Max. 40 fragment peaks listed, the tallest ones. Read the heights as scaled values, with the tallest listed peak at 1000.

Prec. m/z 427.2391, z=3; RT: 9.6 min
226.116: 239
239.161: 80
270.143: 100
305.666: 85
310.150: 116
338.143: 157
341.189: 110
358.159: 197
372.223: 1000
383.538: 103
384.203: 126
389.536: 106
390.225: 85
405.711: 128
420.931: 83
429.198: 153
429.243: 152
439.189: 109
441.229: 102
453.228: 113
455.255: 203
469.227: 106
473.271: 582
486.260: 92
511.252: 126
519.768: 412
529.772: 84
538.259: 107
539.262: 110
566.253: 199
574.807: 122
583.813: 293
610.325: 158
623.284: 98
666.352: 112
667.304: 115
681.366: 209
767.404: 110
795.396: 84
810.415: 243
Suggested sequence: IKDIEAHTPGAK (almost certain, 99%)
Elemental formula: C56H94N16O18
Theoretical neutral mass: 1278.6932 Da
Precursor mass error: +1.8 ppm
Backbone bonds with an ion: 7 of 11
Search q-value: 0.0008
Specificity: one end was not made by the enzyme
Order not fixed by the main ion series: D3-I4, P9-K12
Peaks accounted for: y6++ = 305.666 | int AHT = 310.150 | y7++ = 341.189 | int DIE = 358.159 | y4 = 372.223 | y8++ = 405.711 | int DIEA = 429.198 | y5-H2O = 455.255 | y5 = 473.271 | y10-NH3++ = 511.252 | y10++ = 519.768 | y11-H2O++ = 574.807 | y11++ = 583.813 | y6 = 610.325 | y7 = 681.366 | y8 = 810.415

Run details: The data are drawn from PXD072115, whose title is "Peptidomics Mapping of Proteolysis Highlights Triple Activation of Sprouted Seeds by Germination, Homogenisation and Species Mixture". The study examines how germination, homogenisation of sprouts and co-incubation of homogenates from different species enhance proteolysis of seed proteins. Peptides released from chickpea, lentil, mung bean and broccoli were profiled in soaked seeds, sprouted seeds, and homogenised sprouts incubated alone or mixed with other species. For these measurements the instrument was timsTOF Pro.